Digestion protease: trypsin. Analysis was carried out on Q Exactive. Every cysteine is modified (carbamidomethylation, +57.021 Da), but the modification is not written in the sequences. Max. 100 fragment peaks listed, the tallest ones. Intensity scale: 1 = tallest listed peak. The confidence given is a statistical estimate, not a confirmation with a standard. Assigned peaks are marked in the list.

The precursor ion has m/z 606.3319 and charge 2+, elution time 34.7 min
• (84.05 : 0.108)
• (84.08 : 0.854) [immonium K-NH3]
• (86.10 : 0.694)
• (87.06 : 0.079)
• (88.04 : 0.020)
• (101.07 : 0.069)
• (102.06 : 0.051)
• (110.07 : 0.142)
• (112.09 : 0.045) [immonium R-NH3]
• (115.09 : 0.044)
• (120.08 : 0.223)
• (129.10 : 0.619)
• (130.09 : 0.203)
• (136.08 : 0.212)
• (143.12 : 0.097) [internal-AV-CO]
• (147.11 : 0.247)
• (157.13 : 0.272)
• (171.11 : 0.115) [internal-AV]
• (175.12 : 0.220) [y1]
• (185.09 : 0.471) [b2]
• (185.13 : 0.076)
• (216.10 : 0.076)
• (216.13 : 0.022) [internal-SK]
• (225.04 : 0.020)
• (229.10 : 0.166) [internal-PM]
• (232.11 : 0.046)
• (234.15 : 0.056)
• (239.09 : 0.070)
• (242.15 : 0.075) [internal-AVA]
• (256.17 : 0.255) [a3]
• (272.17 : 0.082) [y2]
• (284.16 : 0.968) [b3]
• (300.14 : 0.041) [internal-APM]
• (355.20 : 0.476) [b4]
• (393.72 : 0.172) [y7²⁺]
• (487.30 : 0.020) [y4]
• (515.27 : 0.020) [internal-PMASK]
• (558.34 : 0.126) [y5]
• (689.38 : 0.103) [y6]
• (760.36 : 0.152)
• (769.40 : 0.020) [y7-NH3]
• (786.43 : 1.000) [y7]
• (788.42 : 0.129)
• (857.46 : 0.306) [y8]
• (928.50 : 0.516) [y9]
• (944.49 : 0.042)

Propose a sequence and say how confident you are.
[+42.0106]-AAVAAPMASKPR
ID confidence: 99%
Other contenders: none found